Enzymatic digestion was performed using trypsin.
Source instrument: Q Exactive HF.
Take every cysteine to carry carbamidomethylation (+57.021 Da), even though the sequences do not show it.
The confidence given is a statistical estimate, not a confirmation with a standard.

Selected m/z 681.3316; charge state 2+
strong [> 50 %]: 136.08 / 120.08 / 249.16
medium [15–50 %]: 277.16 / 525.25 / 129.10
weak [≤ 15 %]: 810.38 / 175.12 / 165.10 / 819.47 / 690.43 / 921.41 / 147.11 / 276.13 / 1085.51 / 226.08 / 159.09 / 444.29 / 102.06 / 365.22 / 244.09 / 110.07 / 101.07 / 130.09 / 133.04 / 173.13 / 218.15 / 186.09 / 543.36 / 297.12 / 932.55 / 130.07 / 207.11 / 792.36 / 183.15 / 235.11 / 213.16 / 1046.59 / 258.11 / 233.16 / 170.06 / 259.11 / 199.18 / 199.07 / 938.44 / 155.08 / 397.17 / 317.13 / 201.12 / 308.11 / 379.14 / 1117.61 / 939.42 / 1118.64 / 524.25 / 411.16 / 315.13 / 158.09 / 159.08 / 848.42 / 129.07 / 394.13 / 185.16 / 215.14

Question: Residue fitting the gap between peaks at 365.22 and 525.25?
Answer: The step is 160.03; cysteine (C) with carbamidomethylation has residue mass 160.03 and matches it.

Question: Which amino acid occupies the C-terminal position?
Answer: Lysine [K].

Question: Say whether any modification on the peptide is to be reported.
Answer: None to report.

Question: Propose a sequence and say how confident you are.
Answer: YLFQEGVCFAK (prob. 0.98)

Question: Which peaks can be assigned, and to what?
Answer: imm(Y) = 136.08 | imm(F) = 120.08 | a2 = 249.16 | b2 = 277.16 | y4 = 525.25 | y1-H2O = 129.10 | y7 = 810.38 | y8-NH3 = 921.41 | y1 = 147.11 | int FQ = 276.13 | y9 = 1085.51 | imm(E) = 102.06 | y3 = 365.22 | imm(Q) = 101.07 | y1-NH3 = 130.09 | imm(C(cam)) = 133.04 | y2 = 218.15 | y7-H2O = 792.36 | int QE = 258.11 | y8 = 938.44 | int GVC = 317.13 | y2-NH3 = 201.12 | int CF = 308.11 | int CFA = 379.14
Probable co-eluting peptide: ENANLEFVGVIR, charge 2, m/z 680.86; its peaks: y1 = 175.12 | b2 = 244.09 | b3 = 315.13 | y4 = 444.29 | y5 = 543.36 | y6 = 690.43 | y7 = 819.47 | y8 = 932.55